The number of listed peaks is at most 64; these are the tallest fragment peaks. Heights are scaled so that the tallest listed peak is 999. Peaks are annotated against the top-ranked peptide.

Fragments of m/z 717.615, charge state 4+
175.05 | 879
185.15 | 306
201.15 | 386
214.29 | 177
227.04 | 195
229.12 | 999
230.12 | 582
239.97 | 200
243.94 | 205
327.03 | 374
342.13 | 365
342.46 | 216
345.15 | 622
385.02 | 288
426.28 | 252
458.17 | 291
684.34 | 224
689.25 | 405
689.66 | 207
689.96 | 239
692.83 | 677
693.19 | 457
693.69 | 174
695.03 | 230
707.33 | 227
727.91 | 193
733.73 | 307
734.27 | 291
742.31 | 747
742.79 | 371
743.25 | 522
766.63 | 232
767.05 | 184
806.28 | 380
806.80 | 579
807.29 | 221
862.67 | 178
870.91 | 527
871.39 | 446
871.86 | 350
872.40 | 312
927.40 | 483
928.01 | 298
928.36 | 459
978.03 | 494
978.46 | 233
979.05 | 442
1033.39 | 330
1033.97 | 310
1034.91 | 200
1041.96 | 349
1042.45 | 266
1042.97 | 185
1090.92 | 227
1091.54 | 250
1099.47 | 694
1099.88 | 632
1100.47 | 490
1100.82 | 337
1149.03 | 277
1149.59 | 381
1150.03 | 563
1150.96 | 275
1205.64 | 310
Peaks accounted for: 175.05 = y1, 707.33 = y5, 806.80 = y13²⁺, 870.91 = y14²⁺, 927.40 = y15²⁺, 978.03 = y16²⁺, 1041.96 = y17²⁺, 695.03 = y17³⁺, 1099.47 = y18²⁺, 1149.03 = y19²⁺, 766.63 = y19³⁺, 1205.64 = y20²⁺, 345.15 = b3, 458.17 = b4, 693.19 = b12²⁺, 742.31 = y12²⁺ or b13²⁺
Proposed peptides:
1. TKDLIVDQTIEKVSFC[Carbamidomethyl]APDRNFDR (99%)
Elemental formula: C124H199N35O41S
Monoisotopic mass: 2866.4283 Da
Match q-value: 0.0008
Source protein: Protein numb homolog (NUMB, P49757)
Location: 102-125
Taxon: Homo sapiens

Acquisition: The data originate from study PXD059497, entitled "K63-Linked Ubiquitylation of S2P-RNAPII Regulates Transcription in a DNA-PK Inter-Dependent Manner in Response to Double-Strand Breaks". The specimen is from Homo sapiens. The sample: strain: U2OS; material: cell lysate immunoprecipitate; treatment: neocarzinostatin; time: 2 h; antibody: S2P-RNAPII; extract: immunoprecipitation, on-bead digestion. Digestion protease: trypsin. Tandem mass spectra were obtained on Orbitrap Fusion Lumos by means of HCD fragmentation. Fragment tolerance: 0.5 m/z.